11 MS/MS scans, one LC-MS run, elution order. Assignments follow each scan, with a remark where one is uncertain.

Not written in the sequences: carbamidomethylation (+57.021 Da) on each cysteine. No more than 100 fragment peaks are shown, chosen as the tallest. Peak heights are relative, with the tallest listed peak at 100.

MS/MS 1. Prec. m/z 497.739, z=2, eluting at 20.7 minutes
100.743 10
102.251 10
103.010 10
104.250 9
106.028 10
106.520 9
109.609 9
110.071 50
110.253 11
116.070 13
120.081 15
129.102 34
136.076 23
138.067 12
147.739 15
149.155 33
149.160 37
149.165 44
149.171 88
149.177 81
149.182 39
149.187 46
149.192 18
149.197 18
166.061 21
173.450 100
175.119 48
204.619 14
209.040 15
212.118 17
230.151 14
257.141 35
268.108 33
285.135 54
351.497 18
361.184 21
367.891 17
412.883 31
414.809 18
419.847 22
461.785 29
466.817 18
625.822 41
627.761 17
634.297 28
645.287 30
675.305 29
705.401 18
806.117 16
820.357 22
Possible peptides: {"YRGAADADR": 0.25, "something unlisted": 0.75}
Ion assignments: 136.08 imm(Y) | 175.12 y1+ | 361.18 y3+ | 634.30 b6+ | 675.31 y7+ | 820.36 b8+

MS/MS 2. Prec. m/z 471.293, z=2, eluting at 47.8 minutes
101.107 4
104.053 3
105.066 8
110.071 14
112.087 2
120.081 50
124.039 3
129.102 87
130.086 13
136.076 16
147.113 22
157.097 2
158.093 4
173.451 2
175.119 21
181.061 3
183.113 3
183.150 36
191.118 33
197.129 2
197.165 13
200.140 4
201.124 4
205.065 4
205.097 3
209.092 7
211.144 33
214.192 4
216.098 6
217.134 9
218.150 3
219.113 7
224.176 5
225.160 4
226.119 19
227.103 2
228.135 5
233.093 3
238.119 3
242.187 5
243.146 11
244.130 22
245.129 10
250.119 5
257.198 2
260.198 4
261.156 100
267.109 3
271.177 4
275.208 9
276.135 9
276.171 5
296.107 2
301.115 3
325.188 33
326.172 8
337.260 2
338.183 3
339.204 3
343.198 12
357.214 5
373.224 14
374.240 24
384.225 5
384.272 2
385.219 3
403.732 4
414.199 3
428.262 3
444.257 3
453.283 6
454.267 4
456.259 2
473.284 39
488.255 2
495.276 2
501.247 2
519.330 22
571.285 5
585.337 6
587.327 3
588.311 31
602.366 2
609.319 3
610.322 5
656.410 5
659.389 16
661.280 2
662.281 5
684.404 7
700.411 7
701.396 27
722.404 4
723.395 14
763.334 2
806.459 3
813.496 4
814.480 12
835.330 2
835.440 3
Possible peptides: no reliable match

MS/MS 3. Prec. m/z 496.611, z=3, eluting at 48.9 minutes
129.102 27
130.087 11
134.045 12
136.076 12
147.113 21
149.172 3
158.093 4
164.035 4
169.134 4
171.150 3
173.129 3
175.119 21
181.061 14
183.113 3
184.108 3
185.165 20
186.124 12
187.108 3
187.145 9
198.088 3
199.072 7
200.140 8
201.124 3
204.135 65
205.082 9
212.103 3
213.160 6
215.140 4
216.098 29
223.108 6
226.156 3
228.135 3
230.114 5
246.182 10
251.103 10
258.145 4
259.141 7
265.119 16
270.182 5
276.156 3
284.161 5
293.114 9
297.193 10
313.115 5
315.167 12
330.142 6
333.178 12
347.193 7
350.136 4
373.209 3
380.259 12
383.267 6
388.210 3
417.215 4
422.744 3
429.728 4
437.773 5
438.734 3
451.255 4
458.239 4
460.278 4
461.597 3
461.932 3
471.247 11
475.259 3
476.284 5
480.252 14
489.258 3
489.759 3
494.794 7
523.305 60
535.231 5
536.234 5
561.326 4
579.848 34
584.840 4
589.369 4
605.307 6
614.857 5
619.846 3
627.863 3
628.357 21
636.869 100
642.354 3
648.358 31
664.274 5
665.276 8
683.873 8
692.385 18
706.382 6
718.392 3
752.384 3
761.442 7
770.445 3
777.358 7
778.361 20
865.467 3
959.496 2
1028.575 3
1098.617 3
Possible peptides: none found
Seems to contain ions of: AGTISTLAEK, charge 2, m/z 495.78; its peaks: 147.11 y1+ | 230.11 b3+ | 276.16 y2+ | 347.19 y3+ | 460.28 y4+ | 561.33 y5+ | 648.36 y6+ | 761.44 y7+

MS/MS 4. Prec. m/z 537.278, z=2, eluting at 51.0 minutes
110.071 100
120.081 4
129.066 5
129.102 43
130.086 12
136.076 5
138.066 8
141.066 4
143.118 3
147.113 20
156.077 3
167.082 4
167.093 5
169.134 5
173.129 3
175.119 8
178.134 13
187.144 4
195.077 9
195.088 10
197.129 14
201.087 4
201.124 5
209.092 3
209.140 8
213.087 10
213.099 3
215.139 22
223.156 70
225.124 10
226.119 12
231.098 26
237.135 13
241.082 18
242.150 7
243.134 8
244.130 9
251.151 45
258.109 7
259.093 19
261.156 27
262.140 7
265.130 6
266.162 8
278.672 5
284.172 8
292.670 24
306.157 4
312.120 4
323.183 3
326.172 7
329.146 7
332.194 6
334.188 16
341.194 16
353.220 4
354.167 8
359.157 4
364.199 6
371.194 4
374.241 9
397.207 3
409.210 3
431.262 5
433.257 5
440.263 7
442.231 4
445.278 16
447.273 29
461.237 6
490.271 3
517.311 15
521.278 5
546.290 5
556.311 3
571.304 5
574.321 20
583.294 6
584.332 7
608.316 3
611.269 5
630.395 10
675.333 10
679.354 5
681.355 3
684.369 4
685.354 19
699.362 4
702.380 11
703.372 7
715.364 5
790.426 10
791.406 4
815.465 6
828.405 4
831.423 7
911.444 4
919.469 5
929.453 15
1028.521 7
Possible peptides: {"EEIQEALNK": 0.99}
Protein match: UDP-N-acetylmuramate--L-alanine ligase (murC, Q8RDQ2)
Ion assignments: 129.10 y1-H2O+ | 130.09 y1-NH3+ | 147.11 y1+ | 231.10 a2+ | 241.08 b2-H2O+ | 244.13 y2-NH3+ | 259.09 b2+ | 261.16 y2+ | 329.15 internal QEA | 354.17 b3-H2O+ | 371.19 internal EIQ | 374.24 y3+ | 442.23 internal IQEA | 445.28 y4+ | 556.31 y5-H2O+ | 574.32 y5+ | 611.27 b5-H2O+ | 684.37 y6-H2O+ | 685.35 y6-NH3+ | 702.38 y6+ | 815.47 y7+
Another precursor seems to contribute: HIPVHVTEQMVGHK, charge 3, m/z 537.95; its peaks: 251.15 b2+ | 284.17 y2+ | 341.19 y3+ | 440.26 y4+ | 447.27 b4+ | 571.30 y5+ | 584.33 b5+ | 699.36 y6+ | 828.41 y7+ | 929.45 y8+ | 1028.52 y9+

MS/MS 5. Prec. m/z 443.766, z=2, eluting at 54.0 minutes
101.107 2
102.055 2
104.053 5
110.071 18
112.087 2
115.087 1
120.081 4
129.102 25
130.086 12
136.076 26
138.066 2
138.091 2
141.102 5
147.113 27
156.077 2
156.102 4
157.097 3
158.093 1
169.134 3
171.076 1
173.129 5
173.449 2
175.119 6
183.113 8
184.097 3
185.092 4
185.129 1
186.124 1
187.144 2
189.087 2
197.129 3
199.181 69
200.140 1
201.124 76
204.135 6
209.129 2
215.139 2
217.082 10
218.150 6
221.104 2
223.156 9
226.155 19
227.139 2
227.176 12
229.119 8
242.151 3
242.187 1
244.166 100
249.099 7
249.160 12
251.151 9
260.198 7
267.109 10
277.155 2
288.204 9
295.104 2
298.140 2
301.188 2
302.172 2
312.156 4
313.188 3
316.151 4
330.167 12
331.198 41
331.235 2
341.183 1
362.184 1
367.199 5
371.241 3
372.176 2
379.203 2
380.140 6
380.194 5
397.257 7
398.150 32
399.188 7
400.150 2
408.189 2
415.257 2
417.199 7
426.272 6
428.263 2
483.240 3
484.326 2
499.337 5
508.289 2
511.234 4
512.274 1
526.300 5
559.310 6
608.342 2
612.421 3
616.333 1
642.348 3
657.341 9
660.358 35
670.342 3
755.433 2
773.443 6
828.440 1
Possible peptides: {"IITDISPK": 0.95}
Protein match: Radical SAM domain protein (HMPREF0397_0692, D5RBV7)
Ion assignments: 101.11 imm(K) | 129.10 y1-H2O+ | 130.09 y1-NH3+ | 147.11 y1+ | 199.18 a2+ | 226.16 y2-H2O+ | 227.14 y2-NH3+ | 227.18 b2+ | 244.17 y2+ | 298.14 internal DIS-H2O | 312.16 internal ITD-H2O | 313.19 y3-H2O+ | 316.15 internal DIS | 330.17 internal ITD | 331.20 y3+ | 417.20 internal TDIS | 426.27 y4-H2O+ | 559.31 y5+ | 642.35 y6-H2O+ | 660.36 y6+ | 755.43 y7-H2O+ | 773.44 y7+

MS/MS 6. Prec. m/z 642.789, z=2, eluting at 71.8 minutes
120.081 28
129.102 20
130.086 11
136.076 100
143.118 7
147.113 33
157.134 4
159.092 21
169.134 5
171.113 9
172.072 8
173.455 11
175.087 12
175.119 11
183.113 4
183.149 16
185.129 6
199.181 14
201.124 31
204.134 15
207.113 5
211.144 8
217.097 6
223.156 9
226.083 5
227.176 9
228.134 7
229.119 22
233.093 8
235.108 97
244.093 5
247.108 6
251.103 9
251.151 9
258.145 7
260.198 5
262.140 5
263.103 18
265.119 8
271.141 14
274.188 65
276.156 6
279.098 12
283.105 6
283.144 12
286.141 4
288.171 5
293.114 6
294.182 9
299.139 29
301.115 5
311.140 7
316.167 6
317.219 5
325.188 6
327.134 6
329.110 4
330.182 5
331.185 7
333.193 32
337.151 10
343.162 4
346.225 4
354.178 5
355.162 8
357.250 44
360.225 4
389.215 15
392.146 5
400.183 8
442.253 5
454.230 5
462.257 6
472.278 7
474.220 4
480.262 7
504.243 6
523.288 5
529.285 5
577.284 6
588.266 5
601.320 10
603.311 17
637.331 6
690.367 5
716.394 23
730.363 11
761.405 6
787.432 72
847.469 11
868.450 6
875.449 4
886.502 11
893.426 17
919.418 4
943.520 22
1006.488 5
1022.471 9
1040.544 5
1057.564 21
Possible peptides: {"DFEYEEDPIK": 0.98}
Protein match: Dihydrofolate synthase/folylpolyglutamate synthase (folC, D5RA58)
Ion assignments: 120.08 imm(F) | 129.10 y1-H2O+ | 130.09 y1-NH3+ | 136.08 imm(Y) | 147.11 y1+ | 235.11 a2+ | 260.20 y2+ | 263.10 b2+ | 357.25 y3+ | 392.15 b3+ | 472.28 y4+ | 601.32 y5+ | 730.36 y6+ | 893.43 y7+ | 1022.47 y8+
Another precursor seems to contribute: VENGVALVDDVR, charge 2, m/z 643.34; its peaks: 175.12 y1+ | 229.12 b2+ | 274.19 y2+ | 343.16 b3+ | 389.22 y3+ | 400.18 b4+ | 504.24 y4+ | 603.31 y5+ | 716.39 y6+ | 787.43 y7+ | 886.50 y8+ | 943.52 y9+ | 1057.56 y10+

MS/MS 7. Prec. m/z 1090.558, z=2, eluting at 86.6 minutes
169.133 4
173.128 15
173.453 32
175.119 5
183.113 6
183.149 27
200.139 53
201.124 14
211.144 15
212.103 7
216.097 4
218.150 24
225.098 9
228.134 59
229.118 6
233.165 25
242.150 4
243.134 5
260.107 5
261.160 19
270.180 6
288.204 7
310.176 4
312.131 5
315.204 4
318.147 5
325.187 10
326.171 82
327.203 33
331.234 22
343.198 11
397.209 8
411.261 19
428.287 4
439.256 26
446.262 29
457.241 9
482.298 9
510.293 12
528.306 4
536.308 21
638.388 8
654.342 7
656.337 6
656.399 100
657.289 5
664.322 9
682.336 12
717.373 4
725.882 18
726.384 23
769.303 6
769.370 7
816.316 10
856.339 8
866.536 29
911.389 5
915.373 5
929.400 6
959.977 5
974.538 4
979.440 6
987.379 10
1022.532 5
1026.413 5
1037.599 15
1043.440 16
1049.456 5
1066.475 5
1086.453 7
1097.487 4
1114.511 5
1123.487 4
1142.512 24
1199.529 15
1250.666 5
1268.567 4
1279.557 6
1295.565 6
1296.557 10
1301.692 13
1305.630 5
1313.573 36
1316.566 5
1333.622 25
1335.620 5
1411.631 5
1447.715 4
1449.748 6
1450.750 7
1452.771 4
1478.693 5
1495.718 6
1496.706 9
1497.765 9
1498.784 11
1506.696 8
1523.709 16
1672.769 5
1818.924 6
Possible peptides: none found

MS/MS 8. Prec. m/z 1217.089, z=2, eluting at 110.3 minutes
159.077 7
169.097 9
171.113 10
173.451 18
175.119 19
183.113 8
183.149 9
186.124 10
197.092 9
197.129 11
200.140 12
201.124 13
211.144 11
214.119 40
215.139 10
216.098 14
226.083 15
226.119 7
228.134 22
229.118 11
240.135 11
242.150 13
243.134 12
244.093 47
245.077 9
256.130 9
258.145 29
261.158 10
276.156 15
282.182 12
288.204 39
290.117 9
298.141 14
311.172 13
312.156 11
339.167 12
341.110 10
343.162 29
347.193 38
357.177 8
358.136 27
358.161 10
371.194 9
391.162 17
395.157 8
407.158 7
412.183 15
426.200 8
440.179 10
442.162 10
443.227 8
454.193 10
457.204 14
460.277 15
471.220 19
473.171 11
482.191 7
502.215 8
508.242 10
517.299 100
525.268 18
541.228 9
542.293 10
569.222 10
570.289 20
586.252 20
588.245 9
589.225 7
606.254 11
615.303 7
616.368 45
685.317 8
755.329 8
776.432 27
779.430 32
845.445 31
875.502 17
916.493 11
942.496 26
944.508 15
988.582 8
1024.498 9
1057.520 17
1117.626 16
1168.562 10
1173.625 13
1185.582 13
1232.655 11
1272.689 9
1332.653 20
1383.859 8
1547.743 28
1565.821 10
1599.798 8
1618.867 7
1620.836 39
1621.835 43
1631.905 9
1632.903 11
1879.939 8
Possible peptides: no confident match
Seems to contain ions of: VNENLDSISQFQDYYVGLAEK, charge 2, m/z 1216.58; its peaks: 214.12 b2+ | 276.16 y2+ | 343.16 b3+ | 347.19 y3+ | 457.20 b4+ | 460.28 y4+ | 517.30 y5+ | 570.29 b5+ | 616.37 y6+ | 685.32 b6+ | 779.43 y7+ | 942.50 y8+ | 1057.52 y9+ | 1185.58 y10+ | 1332.65 y11+ | 1547.74 y13+

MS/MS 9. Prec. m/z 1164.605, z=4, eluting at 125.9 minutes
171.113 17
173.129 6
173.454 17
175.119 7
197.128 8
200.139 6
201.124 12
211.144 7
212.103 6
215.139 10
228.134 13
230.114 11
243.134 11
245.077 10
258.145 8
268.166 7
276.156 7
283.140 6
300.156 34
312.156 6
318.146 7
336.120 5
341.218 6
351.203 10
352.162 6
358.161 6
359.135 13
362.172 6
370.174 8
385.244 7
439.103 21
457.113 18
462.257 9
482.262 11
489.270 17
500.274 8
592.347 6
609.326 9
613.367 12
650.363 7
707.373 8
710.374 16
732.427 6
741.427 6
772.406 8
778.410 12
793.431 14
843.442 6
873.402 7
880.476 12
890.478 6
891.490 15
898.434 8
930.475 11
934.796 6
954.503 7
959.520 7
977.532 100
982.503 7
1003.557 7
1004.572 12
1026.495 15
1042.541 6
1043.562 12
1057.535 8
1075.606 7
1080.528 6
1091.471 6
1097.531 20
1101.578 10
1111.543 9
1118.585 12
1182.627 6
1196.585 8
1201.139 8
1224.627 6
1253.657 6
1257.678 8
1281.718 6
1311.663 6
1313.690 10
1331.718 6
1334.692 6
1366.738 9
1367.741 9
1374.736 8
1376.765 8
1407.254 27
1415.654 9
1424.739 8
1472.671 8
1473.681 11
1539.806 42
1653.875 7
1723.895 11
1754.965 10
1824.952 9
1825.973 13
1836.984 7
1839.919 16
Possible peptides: no reliable match

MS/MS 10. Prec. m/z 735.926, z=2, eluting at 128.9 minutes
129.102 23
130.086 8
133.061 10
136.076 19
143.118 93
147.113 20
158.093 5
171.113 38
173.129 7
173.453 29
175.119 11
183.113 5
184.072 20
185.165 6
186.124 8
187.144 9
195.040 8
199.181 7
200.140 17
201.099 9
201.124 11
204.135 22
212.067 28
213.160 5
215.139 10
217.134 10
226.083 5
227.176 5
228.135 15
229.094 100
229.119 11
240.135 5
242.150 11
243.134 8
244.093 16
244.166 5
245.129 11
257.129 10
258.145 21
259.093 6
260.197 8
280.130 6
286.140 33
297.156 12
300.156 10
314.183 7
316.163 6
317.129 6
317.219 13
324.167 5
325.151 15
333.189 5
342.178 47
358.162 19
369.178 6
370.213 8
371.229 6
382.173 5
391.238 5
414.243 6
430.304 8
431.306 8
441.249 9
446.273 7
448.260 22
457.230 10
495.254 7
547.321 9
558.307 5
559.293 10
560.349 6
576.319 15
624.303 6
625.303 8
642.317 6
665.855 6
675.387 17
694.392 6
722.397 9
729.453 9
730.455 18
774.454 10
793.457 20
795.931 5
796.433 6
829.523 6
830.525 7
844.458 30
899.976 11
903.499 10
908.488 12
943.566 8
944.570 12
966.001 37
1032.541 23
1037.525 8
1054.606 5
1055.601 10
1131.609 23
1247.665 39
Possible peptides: no reliable match

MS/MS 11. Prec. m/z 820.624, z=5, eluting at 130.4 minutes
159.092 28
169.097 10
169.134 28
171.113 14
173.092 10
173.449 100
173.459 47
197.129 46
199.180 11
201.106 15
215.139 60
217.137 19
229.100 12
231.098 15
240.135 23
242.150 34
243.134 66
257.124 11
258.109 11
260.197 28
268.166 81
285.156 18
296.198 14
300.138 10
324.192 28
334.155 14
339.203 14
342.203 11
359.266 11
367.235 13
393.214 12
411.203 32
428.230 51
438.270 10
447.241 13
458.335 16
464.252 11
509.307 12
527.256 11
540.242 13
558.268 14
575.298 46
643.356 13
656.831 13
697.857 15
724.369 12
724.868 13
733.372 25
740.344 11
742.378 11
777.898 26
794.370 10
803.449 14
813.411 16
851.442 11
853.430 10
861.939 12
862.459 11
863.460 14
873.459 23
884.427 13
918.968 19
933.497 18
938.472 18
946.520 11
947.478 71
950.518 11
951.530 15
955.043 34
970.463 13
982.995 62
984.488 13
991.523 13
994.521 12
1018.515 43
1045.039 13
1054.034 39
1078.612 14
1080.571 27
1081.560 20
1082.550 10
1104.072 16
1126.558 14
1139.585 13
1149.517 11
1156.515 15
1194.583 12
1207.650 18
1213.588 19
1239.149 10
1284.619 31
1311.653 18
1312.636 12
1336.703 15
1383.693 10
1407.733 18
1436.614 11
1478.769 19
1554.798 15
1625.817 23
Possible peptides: none found

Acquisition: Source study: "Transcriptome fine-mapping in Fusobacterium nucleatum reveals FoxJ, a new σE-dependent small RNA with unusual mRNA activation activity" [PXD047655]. Sampled organism(s): Fusobacterium nucleatum subsp. nucleatum ATCC 23726. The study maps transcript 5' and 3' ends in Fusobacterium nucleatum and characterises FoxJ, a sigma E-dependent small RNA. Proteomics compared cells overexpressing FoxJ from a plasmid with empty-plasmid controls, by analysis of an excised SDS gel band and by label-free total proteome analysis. Recorded for this sample: strain: ATCC 23726; material: cells; genome: NZ_CP028109.1. The proteins underwent trypsin digestion. Run on Orbitrap Fusion, fragmented with HCD.